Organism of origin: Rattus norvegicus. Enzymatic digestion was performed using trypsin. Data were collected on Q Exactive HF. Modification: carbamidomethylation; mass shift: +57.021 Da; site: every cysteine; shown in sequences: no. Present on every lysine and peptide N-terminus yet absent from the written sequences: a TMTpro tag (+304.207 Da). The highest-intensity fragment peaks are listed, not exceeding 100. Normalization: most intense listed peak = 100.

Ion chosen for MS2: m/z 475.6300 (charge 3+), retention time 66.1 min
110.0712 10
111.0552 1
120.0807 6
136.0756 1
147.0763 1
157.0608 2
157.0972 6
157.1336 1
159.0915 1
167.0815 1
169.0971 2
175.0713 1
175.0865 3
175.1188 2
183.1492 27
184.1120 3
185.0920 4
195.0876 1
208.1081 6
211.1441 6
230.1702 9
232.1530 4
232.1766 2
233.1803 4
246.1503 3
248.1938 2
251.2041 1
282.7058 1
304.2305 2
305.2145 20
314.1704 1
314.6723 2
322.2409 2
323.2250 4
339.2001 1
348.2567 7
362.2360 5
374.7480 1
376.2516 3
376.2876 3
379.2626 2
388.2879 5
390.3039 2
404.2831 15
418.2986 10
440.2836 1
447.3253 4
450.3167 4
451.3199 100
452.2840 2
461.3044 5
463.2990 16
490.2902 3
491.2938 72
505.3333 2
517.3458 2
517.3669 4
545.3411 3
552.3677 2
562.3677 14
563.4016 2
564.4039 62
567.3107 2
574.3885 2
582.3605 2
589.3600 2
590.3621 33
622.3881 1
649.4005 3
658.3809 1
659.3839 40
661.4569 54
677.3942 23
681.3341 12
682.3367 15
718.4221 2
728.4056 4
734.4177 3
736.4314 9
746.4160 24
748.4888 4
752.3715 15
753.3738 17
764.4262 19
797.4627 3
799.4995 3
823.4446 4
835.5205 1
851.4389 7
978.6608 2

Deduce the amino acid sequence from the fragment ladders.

Converting the precursor at m/z 475.6300 (3+) to neutral mass gives 1423.868 Da.

The y series goes from the C-terminus, and its starting value is water plus a proton (19.018):
y1 451.3199: +432.3021 = K(+304.21)
y2 564.4039: +113.0840 = L/I
y3 661.4569: +97.0530 = P
y4 748.4888: +87.0319 = S
y5 835.5205: +87.0317 = S
What is left from the last y ion to MH+: 589.35 = a gap (could be E + R, or V + W, after taking off the terminal +304.21, in either order)

Take a proton (1.007) as the start and read the b series from the N-terminus:
b1 491.2938: +490.2865 = W with the terminal +304.21
b2 590.3621: +99.0683 = V
b3 677.3942: +87.0321 = S
b4 764.4262: +87.0320 = S
Whole peptide (MH+, less water) minus the last b ion: 642.44 = a gap (residues unknown)

Assigned peptide WVSSPLK, theoretical mass 1423.868 Da. Note that the steps do not separate L from I.

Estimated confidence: firm
Fragment assignments:
  147.0763 internal-SS-CO
  157.0608 internal-SS-H2O
  157.0972 internal-SP-CO
  159.0915 imm. W
  167.0815 internal-SP-H2O
  175.0713 internal-SS
  183.1492 internal-PL-CO
  185.0920 internal-SP
  211.1441 internal-PL
  282.7058 y2++
  305.2145 whole tag
  374.7480 y4++
  451.3199 y1
  463.2990 a1
  491.2938 b1
  562.3677 a2
  564.4039 y2
  590.3621 b2
  649.4005 a3
  659.3839 b3-H2O
  661.4569 y3
  677.3942 b3
  736.4314 a4
  746.4160 b4-H2O
  748.4888 y4
  764.4262 b4
  835.5205 y5